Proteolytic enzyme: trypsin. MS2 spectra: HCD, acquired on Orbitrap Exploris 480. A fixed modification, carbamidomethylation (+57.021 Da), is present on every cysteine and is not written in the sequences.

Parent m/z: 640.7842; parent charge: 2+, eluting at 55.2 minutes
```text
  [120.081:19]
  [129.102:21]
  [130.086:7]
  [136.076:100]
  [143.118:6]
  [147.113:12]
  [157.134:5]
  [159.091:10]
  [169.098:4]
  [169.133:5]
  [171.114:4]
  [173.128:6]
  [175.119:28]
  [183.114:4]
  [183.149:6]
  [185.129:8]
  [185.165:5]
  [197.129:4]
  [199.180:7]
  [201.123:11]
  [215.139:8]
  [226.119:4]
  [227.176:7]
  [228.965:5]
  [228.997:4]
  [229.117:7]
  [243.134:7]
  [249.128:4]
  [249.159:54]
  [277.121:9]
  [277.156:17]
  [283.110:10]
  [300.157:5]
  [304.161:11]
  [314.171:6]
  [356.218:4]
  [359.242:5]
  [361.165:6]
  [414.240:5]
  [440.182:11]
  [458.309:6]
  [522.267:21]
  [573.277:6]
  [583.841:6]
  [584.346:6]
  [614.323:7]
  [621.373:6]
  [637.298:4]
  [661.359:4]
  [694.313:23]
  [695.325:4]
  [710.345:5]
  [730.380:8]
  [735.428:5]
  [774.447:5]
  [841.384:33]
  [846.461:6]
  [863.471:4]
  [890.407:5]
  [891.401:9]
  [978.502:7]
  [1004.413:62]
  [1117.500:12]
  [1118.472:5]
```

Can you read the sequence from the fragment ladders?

With m/z 640.7842 and charge 2+, the precursor has a neutral mass of 1279.554 Da.

y ladder as read from the C-terminus, with water plus a proton (19.018) as the base:
y1 175.119: +156.101 = R
y2 304.161: +129.042 = E
y4 522.267: +218.106 = tentatively A + F, order unknown
y5 637.298: +115.031 = D
y6 694.313: +57.015 = G
y7 841.384: +147.071 = F
y8 1004.413: +163.029 = M(+31.99)
y9 1117.500: +113.087 = L/I
Beyond the last y ion, up to the whole peptide (MH+): 163.06 = Y

From the N-terminus, the b series, with one proton (1.007) as its origin:
b2 277.156: +276.149 = tentatively L/I + Y, order unknown
b3 440.182: +163.026 = M(+31.99)

Sequence with mass gaps: YLM[+31.9898]FGD<218.106>ER. Each L may be isoleucine.

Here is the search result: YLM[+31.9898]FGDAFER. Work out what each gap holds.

- AF: calculated 218.106, observed 218.106
Peptide mass: 1279.554 Da (calculated).

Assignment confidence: 0.90
Peaks accounted for: 175.12 is y1 +R, 304.16 is y2 +E, 522.27 is y4 +AF, 637.30 is y5 +D, 694.31 is y6 +G, 841.38 is y7 +F, 1004.41 is y8 +M[+31.9898], 1117.50 is y9 +L, 277.16 is b2 +YL, 440.18 is b3 +M[+31.9898], 249.16 is a2, 249.13 is internal-LM[+31.9898]-28, 277.12 is internal-LM[+31.9898], 120.08 is imm. F, 136.08 is imm. Y